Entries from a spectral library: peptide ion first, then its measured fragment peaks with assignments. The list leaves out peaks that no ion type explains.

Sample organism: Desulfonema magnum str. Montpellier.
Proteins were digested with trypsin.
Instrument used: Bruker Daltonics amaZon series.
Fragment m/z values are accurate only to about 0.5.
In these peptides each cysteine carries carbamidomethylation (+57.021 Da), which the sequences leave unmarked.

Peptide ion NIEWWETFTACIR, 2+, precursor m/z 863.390
1551.79 / 553 b12; 1260.65 / 522 b10-H2O; 1183.56 / 752 y9; 1165.61 / 363 y9-H2O; 997.41 / 473 y8;
941.37 / 1379 b7-H2O; 854.46 / 10000 precursor-H2O++; 767.52 / 609 y6; 749.90 / 855 y11++; 729.39 / 365 b5;
620.33 / 1559 y5; 543.38 / 1225 b4; 519.33 / 1466 y4; 448.33 / 1423 y3
How sure: 0.99